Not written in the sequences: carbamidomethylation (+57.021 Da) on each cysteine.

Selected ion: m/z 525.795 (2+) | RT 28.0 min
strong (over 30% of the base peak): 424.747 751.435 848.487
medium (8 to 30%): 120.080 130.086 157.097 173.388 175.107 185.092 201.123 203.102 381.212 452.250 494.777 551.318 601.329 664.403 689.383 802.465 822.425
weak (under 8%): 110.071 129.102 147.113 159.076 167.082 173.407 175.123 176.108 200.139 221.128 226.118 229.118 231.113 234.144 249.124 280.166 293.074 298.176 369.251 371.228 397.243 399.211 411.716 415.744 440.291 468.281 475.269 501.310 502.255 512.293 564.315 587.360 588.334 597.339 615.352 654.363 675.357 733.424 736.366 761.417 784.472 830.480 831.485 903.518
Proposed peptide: TTPSIVAFSK (confidence 0.99)
PTMs: none
Formula: C48H79N11O15
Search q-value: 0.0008
From protein: Chaperone protein DnaK (dnaK, A0A0D8FY77)
Taxon: Ferrimicrobium acidiphilum
Neutral mass: 1049.575 Da
Order not shown by the fragments: none
Annotation: 120.080 [imm(F)], 129.102 [y1-18], 130.086 [y1-17], 147.113 [y1], 175.107 [a2], 185.092 [b2-18], 201.123 [internal SI], 203.102 [b2], 234.144 [y2], 280.166 [internal PSI-18], 298.176 [internal PSI], 371.228 [internal SIVA], 381.212 [y3], 397.243 [internal PSIV], 415.744 [y8-18^2], 424.747 [y8^2], 452.250 [y4], 468.281 [internal PSIVA], 475.269 [y9^2], 551.318 [y5], 615.352 [internal PSIVAF], 664.403 [y6], 733.424 [y7-18], 751.435 [y7], 830.480 [y8-18], 848.487 [y8]
Probably mixed in: FTLTSPASVK/2 at m/z 525.79, with 249.124 [b2], 588.334 [y6], 689.383 [y7], 802.465 [y8], 903.518 [y9]

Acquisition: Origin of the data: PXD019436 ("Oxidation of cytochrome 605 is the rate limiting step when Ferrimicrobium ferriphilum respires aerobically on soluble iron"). Derived from Ferrimicrobium acidiphilum DSM 19497. The sample: run type: fraction series; strain: DSM 19497; material: cells; fraction: basic reverse phase fraction 10. The digest was prepared with trypsin. Instrument used: Orbitrap Fusion. Fragmentation used: HCD.